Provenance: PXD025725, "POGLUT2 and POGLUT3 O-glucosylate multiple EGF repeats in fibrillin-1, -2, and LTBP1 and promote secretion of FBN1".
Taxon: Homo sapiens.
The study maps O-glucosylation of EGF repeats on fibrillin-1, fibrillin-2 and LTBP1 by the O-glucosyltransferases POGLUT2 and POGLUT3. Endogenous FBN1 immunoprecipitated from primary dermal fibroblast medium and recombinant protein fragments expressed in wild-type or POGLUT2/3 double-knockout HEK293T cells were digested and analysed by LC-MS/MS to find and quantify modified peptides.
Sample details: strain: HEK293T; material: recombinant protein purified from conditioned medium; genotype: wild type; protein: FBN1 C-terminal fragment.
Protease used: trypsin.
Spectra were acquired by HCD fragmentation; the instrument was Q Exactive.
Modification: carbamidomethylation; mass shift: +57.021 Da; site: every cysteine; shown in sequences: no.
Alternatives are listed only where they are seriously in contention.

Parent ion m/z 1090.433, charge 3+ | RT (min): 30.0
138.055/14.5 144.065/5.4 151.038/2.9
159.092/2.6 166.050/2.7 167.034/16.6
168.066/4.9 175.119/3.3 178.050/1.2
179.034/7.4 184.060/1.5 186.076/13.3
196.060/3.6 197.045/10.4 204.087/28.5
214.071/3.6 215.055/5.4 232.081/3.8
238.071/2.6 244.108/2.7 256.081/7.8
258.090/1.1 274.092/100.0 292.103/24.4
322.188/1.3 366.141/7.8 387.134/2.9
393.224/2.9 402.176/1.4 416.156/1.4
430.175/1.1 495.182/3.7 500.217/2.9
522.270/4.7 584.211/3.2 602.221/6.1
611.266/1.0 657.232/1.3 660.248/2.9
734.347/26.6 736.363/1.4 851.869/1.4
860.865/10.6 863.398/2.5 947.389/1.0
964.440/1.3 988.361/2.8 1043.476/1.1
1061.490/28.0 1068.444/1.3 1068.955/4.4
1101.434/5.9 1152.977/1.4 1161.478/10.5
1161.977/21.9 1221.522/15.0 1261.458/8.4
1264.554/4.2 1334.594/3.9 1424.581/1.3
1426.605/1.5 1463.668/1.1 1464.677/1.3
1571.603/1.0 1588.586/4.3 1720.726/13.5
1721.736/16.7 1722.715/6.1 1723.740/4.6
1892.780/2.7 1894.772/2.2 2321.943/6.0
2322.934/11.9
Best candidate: GEGWGDPCELCPT(+947.32)EPDEAFR (confidence 90%)
Modifications: O-linked sugar of composition HexNAc1Hex1NeuAc2 on T13 | Elemental formula: C134H197N29O62S2 | Share of listed intensity explained: 81% | Protein: Fibrillin-1 (FBN1, P35555) | Protein's organism: Homo sapiens | Neutral mass: 3268.277 Da | Stretches of unproven order: G1-E2, G3-W4, G5-D6, P7-C8, P15-D16
Peak identities: 138.055 is HexNAc fragment oxonium | 144.065 is HexNAc fragment oxonium | 159.092 is immonium W | 168.066 is HexNAc-2H2O oxonium | 175.119 is y1 | 186.076 is HexNAc-H2O oxonium | 204.087 is HexNAc oxonium | 244.108 is internal-GW | 258.090 is internal-PC | 274.092 is NeuAc-H2O oxonium | 292.103 is NeuAc oxonium | 322.188 is y2 | 366.141 is HexHexNAc oxonium | 387.134 is internal-PCE | 393.224 is y3 | 402.176 is a4 | 416.156 is internal-GWGD | 430.175 is b4 | 500.217 is internal-PCEL | 522.270 is y4 | 584.211 is b6-H2O | 602.221 is b6 | 611.266 is y10++ | 657.232 is HexHexNAcNeuAc oxonium | 660.248 is internal-PCELC | 734.347 is y6 | 851.869 is y14-H2O++ | 860.865 is y14++ | 863.398 is y7 | 964.440 is y8 | 988.361 is b9 | 1043.476 is y9-H2O | 1061.490 is y9 | 1068.444 is y18++ | 1101.434 is b10 | 1161.478 is Y0++ | 1161.977 is Y0++ 13C | 1221.522 is y10 | 1261.458 is b11 | 1334.594 is y11 | 1463.668 is y12 | 1464.677 is y12 13C | 1588.586 is b14 | 1720.726 is y14 | 1721.736 is y14 13C | 1892.780 is y16 | 2321.943 is Y0 | 2322.934 is Y0 13C